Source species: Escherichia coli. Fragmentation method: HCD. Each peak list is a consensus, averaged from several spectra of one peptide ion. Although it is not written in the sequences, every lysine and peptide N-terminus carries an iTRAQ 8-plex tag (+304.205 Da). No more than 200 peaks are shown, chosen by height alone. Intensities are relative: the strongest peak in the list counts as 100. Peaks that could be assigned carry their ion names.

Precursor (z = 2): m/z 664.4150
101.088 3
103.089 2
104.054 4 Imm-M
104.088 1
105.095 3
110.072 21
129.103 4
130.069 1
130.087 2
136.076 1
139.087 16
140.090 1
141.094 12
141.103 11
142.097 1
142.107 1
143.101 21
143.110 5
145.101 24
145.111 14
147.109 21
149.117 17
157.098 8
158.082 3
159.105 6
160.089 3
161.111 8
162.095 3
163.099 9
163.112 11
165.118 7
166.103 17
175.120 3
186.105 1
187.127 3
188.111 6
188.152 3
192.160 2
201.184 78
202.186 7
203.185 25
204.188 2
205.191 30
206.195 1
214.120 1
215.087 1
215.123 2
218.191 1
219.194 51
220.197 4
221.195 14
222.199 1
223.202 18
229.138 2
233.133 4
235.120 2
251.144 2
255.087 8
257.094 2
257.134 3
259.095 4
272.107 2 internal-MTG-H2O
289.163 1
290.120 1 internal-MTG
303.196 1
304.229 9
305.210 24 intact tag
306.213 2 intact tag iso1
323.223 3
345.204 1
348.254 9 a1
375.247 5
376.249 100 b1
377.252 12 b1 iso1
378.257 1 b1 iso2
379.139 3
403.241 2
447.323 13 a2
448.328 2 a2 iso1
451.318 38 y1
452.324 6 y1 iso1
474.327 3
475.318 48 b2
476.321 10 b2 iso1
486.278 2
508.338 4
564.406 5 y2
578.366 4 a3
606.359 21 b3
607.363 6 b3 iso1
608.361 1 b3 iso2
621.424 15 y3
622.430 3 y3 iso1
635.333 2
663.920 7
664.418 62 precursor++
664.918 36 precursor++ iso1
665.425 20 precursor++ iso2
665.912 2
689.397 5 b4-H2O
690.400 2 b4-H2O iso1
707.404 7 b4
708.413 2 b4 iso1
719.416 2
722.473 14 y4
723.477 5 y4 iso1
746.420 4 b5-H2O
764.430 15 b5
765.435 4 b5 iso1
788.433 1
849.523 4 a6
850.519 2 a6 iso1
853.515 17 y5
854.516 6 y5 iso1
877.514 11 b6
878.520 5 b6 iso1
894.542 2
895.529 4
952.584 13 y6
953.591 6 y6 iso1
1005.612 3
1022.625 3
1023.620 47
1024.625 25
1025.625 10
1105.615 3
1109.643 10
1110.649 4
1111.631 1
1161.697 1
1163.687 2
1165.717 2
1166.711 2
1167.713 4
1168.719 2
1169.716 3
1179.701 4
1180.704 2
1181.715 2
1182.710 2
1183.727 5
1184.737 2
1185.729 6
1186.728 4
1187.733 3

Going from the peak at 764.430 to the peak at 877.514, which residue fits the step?
They sit 113.084 apart, and that matches leucine or isoleucine (L/I) (residue mass 113.084).

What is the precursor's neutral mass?
The calculation (m/z − 1.00728) × 2 returns 1326.815 Da.

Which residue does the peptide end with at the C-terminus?
Lysine, K.

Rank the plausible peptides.
1) AVMTGLK, probability 99%

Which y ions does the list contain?
y1, y2, y3, y4, y5 and y6.

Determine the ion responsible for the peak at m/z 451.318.
The ion y1 accounts for m/z 451.318: the last residue (K), charge 1+.

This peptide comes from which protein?
Pyridoxine 5'-phosphate synthase (pdxJ, P0A794), residues 222 to 228.

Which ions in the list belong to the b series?
b1, b2, b3, b4, b5 and b6.